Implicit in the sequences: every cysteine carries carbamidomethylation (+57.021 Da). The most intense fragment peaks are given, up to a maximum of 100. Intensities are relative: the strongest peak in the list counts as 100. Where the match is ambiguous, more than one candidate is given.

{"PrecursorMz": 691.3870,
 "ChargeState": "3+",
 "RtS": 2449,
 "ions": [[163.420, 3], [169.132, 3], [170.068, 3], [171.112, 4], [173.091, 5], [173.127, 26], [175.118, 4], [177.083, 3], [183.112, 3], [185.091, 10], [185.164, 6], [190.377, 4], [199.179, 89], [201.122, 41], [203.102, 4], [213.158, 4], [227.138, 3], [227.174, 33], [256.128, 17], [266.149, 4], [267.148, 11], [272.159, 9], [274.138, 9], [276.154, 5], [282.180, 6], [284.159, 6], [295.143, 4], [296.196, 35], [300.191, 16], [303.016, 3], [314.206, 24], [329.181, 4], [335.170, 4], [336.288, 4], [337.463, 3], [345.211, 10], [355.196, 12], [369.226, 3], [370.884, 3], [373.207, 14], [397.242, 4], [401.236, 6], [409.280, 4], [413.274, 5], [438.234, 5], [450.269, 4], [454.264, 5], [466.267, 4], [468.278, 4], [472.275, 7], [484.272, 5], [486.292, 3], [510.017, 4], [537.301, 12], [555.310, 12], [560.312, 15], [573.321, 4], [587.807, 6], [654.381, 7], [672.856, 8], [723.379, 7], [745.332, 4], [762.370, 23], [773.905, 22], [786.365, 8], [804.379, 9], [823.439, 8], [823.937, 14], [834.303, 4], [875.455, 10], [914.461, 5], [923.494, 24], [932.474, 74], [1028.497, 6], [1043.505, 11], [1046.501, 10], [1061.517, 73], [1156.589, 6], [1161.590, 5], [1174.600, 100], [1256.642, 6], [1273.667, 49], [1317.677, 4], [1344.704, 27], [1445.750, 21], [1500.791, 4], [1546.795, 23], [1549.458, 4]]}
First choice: ILSLVTTAVIEGLSDRGAEK
P(correct): 99%
Formula: C90H158N24O31; Error: -6.4 ppm; Intensity explained: 80%; Backbone bonds with an ion: 14 of 19; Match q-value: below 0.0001; Protein match: Small ribosomal subunit protein uS2 (rpsB, A5FJG9); Observed mass: 2071.139 Da; Order taken from the database: S14-D15, R16-A18, E19-K20
Ions assigned:
ion	m/z
y2+	276.154
y5+	560.312
y7+	762.370
y8+	875.455
y8++	438.234
y9+	932.474
y10+	1061.517
y11+	1174.600
y11++	587.807
y12+	1273.667
y13+	1344.704
y13++	672.856
y14+	1445.750
y14++	723.379
y15+	1546.795
y15++	773.905
y16++	823.439
y18++	923.494
b2+	227.174
b3+	314.206
y3-H2O+	329.181
y9-H2O+	914.461
y10-H2O+	1043.505
y11-H2O+	1156.589
y12-NH3+	1256.642
b3-H2O+	296.196
b4-H2O+	409.280
a2+	199.179
int AV	171.112
int TA	173.091
int LS-CO	173.127
int LS-H2O	183.112
int TT-H2O	185.091
int LV-CO	185.164
int LS	201.122
int TT	203.102
int LV	213.158
int TTA-H2O	256.128
int TAV	272.159
int TTA	274.138
int SLV-H2O	282.180
int SLV	300.191
int VTTA	373.207
int SLVT	401.236
int LSLV	413.274
y16++ isotope	823.937

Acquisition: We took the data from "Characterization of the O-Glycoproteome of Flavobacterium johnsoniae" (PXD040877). In terms of species, the sample is from Flavobacterium johnsoniae UW101. The sample: strain: UW101; material: soluble fraction; extract: SDS-PAGE gel bands, trypsin digest. For digestion, trypsin was used. For these measurements the instrument was Orbitrap Fusion Lumos.